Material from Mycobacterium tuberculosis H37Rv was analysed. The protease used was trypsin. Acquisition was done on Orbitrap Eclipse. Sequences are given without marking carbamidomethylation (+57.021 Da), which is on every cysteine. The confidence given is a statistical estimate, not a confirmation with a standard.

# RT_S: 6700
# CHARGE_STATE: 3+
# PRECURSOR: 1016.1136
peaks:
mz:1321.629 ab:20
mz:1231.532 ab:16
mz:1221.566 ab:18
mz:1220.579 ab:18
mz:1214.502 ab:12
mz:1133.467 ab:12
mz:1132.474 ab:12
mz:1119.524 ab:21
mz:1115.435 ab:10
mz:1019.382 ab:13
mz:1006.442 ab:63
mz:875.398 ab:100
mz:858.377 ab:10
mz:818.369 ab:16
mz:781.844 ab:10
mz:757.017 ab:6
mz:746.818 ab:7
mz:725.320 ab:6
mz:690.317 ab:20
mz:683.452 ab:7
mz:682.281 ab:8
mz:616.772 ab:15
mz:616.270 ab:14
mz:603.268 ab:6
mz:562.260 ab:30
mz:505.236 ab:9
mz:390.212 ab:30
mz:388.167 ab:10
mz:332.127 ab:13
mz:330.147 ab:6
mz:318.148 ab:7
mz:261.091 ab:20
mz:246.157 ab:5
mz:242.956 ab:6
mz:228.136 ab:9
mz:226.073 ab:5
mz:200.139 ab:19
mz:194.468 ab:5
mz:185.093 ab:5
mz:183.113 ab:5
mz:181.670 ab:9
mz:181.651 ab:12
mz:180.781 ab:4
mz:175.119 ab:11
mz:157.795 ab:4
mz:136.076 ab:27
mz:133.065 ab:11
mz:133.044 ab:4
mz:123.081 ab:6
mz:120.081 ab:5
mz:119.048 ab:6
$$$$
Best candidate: NLCTNDDGELVMEAYTTLMGQQGDGSAR 99%
Chemical formula: C122H196N36O49S3 | Theoretical neutral mass: 3045.3114 Da | Precursor mass error: +2.5 ppm | Share of listed intensity explained: 73% | Backbone bonds with an ion: 18 of 27 | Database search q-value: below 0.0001 | From protein: UPF0336 protein Rv0637 (Rv0637, P9WFJ9) | Protein positions: 125-152 | Taxon: Mycobacterium tuberculosis | Neutral mass: 3045.319 Da
Assignments: 133.044 -> Imm-C(cam) | 136.076 -> Imm-Y | 175.119 -> y1 | 200.139 -> a2 | 228.136 -> b2 | 246.157 -> y2 | 261.091 -> int ME | 332.127 -> int MEA | 388.167 -> b3 | 390.212 -> y4 | 505.236 -> y5 | 562.260 -> y6 | 603.268 -> b5 | 690.317 -> y7 | 818.369 -> y8 | 858.377 -> y9-NH3 | 875.398 -> y9 | 1006.442 -> y10 | 1019.382 -> b9 | 1115.435 -> b10-NH3 | 1119.524 -> y11 | 1132.474 -> b10 | 1214.502 -> b11-NH3 | 1220.579 -> y12 | 1231.532 -> b11 | 1321.629 -> y13